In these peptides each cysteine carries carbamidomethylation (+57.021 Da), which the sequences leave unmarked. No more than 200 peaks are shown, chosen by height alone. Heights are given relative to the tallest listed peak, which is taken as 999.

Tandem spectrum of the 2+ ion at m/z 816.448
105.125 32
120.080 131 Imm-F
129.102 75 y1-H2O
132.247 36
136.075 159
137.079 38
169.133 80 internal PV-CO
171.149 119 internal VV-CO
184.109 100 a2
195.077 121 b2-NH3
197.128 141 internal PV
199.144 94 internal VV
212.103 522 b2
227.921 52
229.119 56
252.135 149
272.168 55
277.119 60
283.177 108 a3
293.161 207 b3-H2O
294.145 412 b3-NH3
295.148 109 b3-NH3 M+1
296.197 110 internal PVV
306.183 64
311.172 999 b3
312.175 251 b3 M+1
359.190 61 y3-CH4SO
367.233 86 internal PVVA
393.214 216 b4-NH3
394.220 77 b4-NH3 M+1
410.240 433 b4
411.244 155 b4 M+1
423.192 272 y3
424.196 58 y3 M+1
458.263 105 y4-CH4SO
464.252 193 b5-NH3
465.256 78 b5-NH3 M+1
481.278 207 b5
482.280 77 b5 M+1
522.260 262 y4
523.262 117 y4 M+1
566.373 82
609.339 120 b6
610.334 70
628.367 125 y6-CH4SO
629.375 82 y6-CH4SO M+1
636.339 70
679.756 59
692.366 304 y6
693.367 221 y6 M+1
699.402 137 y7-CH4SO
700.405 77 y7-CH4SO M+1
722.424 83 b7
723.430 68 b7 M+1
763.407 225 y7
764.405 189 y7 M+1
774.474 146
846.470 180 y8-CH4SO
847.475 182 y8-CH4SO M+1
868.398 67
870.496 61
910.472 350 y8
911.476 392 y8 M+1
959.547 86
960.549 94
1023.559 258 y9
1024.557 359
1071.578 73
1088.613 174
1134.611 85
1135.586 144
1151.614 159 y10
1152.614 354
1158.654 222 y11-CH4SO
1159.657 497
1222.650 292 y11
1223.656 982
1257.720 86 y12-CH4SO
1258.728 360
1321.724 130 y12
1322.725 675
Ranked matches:
1) NPVVAQLFAGIVM[Oxidation]EK | 99%
PTMs: oxidation on M13
Cleavages seen: 10 of 14
Protein match: Myosin-A (O00934)
Position in protein: 620-634
Species: Toxoplasma gondii
Observed mass: 1630.881 Da

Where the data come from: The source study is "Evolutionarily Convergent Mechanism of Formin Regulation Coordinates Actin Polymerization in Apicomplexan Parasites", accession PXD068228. Sample origin: Toxoplasma gondii ME49. The sample: strain: ME49; extract: in-gel tryptic digest. Enzyme: trypsin. What were the spectra measured on? Orbitrap Eclipse.